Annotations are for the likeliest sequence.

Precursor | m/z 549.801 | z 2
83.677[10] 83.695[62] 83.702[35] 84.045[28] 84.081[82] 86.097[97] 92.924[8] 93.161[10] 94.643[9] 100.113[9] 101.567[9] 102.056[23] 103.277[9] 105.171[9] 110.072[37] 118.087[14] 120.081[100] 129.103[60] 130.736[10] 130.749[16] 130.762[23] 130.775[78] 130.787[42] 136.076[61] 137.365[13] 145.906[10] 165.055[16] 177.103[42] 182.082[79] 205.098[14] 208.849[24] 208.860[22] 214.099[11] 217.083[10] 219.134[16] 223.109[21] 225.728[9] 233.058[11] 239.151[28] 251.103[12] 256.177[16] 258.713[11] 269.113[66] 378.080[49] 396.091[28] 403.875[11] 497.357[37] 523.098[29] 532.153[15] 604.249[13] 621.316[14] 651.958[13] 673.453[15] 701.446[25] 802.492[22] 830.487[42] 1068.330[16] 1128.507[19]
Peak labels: 182.082 [y1], 269.113 [y2], 256.177 [b2], 497.357 [b4], 701.446 [b6], 830.487 [b7], 251.103 [y2-H2O], 239.151 [b2-NH3], 673.453 [a6], 802.492 [a7], 84.045 [immonium E-H2O], 84.081 [immonium K-NH3], 86.097 [immonium L/I], 102.056 [immonium E], 120.081 [immonium F], 136.076 [immonium Y]
Interpretation: VRLKGFESY (confidence 99%)
Mods: none | Formula: C51H79N13O14 | Calculated mass: 1097.5869 Da | Explained intensity: 45% | Cleavages seen: 5 of 8 | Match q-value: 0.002 | From protein: Signal-induced proliferation-associated protein 1 (SIPA1, Q96FS4) | Protein positions: 371-379 | Residues whose order the peaks leave open: V1-R2, L3-K4, G5-F6

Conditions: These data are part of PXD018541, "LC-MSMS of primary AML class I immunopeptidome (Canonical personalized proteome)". The sample is from Homo sapiens. Recorded for this sample: material: leukemic blasts; clinical group: acute myeloid leukemia; extract: MHC class I peptides. The workflow contained no protease digestion step. The instrument was Q Exactive HF.